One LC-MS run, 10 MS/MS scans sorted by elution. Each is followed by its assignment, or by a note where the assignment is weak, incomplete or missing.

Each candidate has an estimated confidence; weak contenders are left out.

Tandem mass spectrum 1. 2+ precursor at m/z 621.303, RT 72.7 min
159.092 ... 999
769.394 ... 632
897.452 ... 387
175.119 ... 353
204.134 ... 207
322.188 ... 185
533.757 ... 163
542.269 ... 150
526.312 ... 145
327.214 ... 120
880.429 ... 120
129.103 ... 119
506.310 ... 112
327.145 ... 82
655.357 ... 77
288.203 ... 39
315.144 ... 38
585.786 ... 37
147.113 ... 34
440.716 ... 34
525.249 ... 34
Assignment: ASWQNETHLR
Probability: 99%
Modifications: none
Taxon: Pseudomonas putida
Observed mass: 1240.591 Da
What each peak is:
175.119  y1+
288.203  y2+
526.312  y4+
655.357  y5+
769.394  y6+
897.452  y7+
542.269  y8++
585.786  y9++
880.429  y7-NH3+
440.716  y7-NH3++
533.757  y8-NH3++
327.145  b3-H2O+
525.249  b9-H2O++
315.144  internal WQ
159.092  imm. W

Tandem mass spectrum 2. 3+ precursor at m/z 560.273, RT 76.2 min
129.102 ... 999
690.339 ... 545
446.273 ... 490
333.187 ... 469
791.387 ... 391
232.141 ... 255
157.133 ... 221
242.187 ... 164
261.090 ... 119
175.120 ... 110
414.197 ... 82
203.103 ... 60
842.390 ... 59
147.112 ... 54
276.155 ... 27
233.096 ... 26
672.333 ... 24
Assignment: LKMEAGNGSTEDLTGR
Probability: 90%
Modifications: none
Taxon: Pseudomonas putida
Observed mass: 1677.797 Da
What each peak is:
175.120  y1+
232.141  y2+
333.187  y3+
446.273  y4+
690.339  y6+
791.387  y7+
242.187  b2+
672.333  y6-H2O+
233.096  internal ME-CO
261.090  internal ME

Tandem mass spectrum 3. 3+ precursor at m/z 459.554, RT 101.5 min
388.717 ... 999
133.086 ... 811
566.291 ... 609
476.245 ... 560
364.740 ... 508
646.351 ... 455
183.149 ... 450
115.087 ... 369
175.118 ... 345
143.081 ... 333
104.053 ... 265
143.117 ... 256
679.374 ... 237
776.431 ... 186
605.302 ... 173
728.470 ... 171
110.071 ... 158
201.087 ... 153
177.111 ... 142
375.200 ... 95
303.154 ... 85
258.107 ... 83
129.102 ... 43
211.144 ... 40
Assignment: AADAAEAMGITAER
Probability: 90%
Modifications: none
Taxon: Pseudomonas putida
Observed mass: 1375.640 Da
What each peak is:
175.118  y1+
375.200  y3+
476.245  y4+
646.351  y6+
143.081  b2+
258.107  b3+
115.087  a2+
104.053  imm. M

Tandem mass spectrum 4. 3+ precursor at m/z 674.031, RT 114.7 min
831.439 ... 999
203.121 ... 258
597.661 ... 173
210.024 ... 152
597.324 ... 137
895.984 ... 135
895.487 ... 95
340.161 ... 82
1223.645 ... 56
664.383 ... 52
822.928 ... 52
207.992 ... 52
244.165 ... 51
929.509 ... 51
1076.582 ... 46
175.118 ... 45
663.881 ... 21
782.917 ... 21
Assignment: MVKPGGQVFFSTINRNPK
Probability: 90%
Modifications: none
Taxon: Pseudomonas putida
Observed mass: 2019.071 Da
What each peak is:
244.165  y2+
929.509  y8+
1076.582  y9+
1223.645  y10+
782.917  y14++
831.439  y15++
895.487  y16++
597.324  y16+++
822.928  b15-H2O++
203.121  a2+
340.161  internal PGGQ
597.661  y16+++ isotope
895.984  y16++ isotope

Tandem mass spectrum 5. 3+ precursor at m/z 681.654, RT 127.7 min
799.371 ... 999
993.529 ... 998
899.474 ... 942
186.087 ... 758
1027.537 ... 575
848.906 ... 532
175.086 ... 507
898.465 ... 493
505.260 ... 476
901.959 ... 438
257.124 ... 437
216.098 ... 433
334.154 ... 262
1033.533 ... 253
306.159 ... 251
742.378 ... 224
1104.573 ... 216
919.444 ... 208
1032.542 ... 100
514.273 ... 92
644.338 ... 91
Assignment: GASMVGGC(cam)C(cam)GIGPEHIAELK
Probability: 60%
Observed mass: 2041.940 Da
What each peak is:
993.529  y9+
799.371  y15++
848.906  y16++
216.098  b3+

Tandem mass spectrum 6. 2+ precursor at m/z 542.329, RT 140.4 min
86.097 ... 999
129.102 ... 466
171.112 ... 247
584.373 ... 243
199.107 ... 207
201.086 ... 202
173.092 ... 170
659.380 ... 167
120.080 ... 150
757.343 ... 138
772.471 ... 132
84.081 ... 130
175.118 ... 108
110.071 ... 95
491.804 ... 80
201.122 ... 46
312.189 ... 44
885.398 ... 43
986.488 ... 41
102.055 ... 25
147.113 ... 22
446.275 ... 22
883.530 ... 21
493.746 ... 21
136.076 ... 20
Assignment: TPLLNVALSR
Probability: 99%
Modifications: none
Taxon: Pseudomonas putida
Observed mass: 1082.643 Da
What each peak is:
175.118  y1+
446.275  y4+
659.380  y6+
772.471  y7+
491.804  y9++
199.107  b2+
312.189  b3+
171.112  a2+
201.122  internal LS
86.097  imm. L/I

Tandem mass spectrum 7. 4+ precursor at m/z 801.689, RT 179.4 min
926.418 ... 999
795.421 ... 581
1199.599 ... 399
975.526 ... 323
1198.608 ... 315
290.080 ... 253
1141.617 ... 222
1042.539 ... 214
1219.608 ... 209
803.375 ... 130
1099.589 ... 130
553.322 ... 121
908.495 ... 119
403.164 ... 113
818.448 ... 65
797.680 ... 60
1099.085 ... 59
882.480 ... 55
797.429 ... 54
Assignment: LSELAKVEGDVISVQSLKDANVINQHIQR
Probability: 90%
Modifications: none
Taxon: Pseudomonas putida
Observed mass: 3202.727 Da
What each peak is:
553.322  y4+
795.421  y6+
908.495  y7+
818.448  y14++
882.480  y15++
975.526  y17++
1042.539  b10+
1141.617  b11+
1099.085  b21++
797.429  parent-NH3++++
797.680  parent-NH3++++ isotope
1099.589  b21++ isotope

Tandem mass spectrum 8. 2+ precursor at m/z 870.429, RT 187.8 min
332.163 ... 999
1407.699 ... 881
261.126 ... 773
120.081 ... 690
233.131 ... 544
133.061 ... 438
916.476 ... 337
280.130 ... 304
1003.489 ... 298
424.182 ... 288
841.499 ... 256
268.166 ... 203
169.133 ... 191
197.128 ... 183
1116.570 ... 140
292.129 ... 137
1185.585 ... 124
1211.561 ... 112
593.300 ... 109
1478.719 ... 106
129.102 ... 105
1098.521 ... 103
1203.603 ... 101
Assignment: AEPKTDVDFISISGFN
Probability: 90%
Modifications: none
Taxon: Pseudomonas putida
Observed mass: 1738.843 Da
What each peak is:
133.061  y1+
280.130  y2+
424.182  y4+
1003.489  b9+
1116.570  b10+
1203.603  b11+
1185.585  b11-H2O+
593.300  b11-H2O++
292.129  internal SGF
120.081  imm. F

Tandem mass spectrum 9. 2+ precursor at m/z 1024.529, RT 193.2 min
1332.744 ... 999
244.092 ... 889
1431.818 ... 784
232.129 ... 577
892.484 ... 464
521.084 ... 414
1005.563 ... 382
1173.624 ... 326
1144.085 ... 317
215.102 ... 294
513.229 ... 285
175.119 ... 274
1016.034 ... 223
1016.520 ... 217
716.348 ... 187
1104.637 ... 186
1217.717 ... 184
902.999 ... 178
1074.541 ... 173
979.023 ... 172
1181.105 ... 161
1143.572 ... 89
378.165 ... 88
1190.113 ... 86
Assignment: NEMGGQVDLVIYSLASPVR
Probability: 90%
Modifications: none
Taxon: Pseudomonas putida
Observed mass: 2047.043 Da
What each peak is:
175.119  y1+
892.484  y8+
1005.563  y9+
1104.637  y10+
1217.717  y11+
1332.744  y12+
1431.818  y13+
244.092  b2+
215.102  internal VD

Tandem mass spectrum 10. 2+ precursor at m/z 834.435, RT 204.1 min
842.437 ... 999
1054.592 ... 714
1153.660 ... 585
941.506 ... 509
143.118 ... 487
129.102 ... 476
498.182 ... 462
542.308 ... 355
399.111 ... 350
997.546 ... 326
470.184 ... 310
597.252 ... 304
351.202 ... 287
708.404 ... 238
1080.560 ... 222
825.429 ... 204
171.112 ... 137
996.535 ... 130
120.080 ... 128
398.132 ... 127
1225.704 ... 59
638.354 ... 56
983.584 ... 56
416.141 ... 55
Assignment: QGDDVVLVGFGTFSVK
Probability: 90%
Modifications: none
Taxon: Pseudomonas putida
Observed mass: 1666.855 Da
What each peak is:
638.354  y6+
842.437  y8+
941.506  y9+
1054.592  y10+
1153.660  y11+
416.141  b4+
129.102  y1-H2O+
398.132  b4-H2O+
399.111  b4-NH3+
498.182  b5-NH3+
597.252  b6-NH3+
825.429  parent-H2O++
120.080  imm. F

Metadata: The sample under study is from Pseudomonas putida KT2440. The sample: strain: PaW85 (KT2440 isogenic); material: whole cells; genotype: wild type; medium: M9 glucose + casamino acids; time: mid-log phase. Proteolytic enzyme: trypsin. Tandem mass spectra were obtained on LTQ Orbitrap XL.